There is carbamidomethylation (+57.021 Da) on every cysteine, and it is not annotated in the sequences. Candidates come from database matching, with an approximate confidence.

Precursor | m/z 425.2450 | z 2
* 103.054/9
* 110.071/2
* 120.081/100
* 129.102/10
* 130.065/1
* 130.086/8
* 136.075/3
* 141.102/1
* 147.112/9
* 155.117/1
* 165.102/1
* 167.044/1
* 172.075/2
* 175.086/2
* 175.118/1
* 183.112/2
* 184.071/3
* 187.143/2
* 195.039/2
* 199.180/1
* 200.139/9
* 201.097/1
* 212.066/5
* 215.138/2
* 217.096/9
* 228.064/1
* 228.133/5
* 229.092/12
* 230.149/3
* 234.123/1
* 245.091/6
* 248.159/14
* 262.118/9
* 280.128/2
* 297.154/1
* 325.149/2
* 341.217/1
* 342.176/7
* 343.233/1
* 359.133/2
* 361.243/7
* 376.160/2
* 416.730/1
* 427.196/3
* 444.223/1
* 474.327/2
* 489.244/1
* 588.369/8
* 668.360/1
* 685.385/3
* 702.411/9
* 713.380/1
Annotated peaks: {"120.081": "imm. F", "129.102": "y1-H2O", "130.086": "y1-NH3", "147.112": "y1", "187.143": "int(IT-CO)", "200.139": "int(NI-CO)", "201.097": "int(NN-CO)", "215.138": "int(IT)", "228.133": "int(NI)", "229.092": "int(NN)", "230.149": "y2-H2O", "234.123": "a2", "245.091": "b2-NH3", "248.159": "y2", "262.118": "b2", "341.217": "int(NII)", "342.176": "int(NNI)", "343.233": "y3-H2O", "359.133": "b3-NH3", "361.243": "y3", "376.160": "b3", "416.730": "p-NH3 2+", "474.327": "y4", "489.244": "b4", "588.369": "y5", "685.385": "y6-NH3", "702.411": "y6"}
Peptide candidates:
- FNNIITK, 99%
Mods: none | Monoisotopic mass: 848.4756 Da | Mass error: -0.2 ppm | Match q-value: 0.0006 | Precursor neutral mass: 848.475 Da

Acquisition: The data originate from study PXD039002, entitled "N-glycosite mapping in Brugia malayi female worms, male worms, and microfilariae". In terms of species, the sample is from Brugia malayi. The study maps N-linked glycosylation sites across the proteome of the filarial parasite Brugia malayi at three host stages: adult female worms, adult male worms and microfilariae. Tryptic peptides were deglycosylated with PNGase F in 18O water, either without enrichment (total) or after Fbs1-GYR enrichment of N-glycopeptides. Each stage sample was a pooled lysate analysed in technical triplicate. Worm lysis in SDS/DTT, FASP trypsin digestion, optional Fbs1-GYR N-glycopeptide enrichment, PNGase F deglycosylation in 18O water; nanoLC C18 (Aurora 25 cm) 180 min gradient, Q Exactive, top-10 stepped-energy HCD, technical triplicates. Recorded for this sample: material: microfilariae; time: microfilariae; treatment: PNGase F deglycosylation in 18O water; extract: total tryptic peptides (no enrichment). Proteins were proteolysed with trypsin. Spectra from Q Exactive, fragmentation method HCD.